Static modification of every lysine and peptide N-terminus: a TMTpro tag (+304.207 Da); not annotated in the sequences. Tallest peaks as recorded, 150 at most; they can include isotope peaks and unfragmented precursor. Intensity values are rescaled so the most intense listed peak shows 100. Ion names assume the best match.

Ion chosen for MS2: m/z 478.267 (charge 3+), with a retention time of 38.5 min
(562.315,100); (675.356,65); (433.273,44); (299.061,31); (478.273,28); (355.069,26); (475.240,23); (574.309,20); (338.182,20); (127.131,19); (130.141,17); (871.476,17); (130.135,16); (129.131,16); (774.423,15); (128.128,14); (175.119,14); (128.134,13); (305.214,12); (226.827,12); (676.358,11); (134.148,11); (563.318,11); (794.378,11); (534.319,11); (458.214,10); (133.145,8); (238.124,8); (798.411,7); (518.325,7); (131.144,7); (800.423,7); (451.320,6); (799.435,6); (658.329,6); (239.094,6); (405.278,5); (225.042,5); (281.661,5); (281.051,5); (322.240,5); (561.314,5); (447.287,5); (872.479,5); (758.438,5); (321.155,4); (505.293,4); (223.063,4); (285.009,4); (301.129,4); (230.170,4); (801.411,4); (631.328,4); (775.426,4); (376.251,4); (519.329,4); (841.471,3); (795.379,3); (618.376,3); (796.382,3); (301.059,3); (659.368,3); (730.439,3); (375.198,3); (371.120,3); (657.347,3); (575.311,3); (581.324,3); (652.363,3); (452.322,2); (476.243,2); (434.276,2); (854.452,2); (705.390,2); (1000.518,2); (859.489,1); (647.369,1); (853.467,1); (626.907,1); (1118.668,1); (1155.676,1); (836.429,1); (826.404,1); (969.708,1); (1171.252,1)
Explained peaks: y1 175.119, y2 338.182, y3 475.240, y3^2 238.124, y4 574.309, y5 675.356, y6 774.423, y7 871.476, y8 1000.518, b1 433.273, b2 562.315, b3 659.368, b4 758.438, b5 859.489, y2-NH3 321.155, y3-NH3 458.214, y5-H2O 657.347, y5-NH3 658.329, y7-H2O 853.467, y7-NH3 854.452, b5-H2O 841.471, a1 405.278, a2 534.319, a4 730.439, internal HY 301.129, cleaved tag 305.214, reporter 127.131, reporter 128.128, reporter 128.134, reporter 129.131, reporter 130.135, reporter 130.141, reporter 131.144, reporter 133.145, reporter 134.148, b1+i 434.276, y3+i 476.243, b2+i 563.318, y4+i 575.311, y5+i 676.358, y6+i 775.426, y7+i 872.479
Peptide call: QEPVTVHYR
Reliability: 0.99
Modified residues: only the fixed ones
Chemical formula: C58[13C]7H102N16[15N]2O18
Monoisotopic mass: 1431.7795 Da
Explained intensity: 70%
Order not shown by the fragments: none

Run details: Proteins were cut into peptides with trypsin. Mass spectrometer used: Orbitrap Fusion Lumos.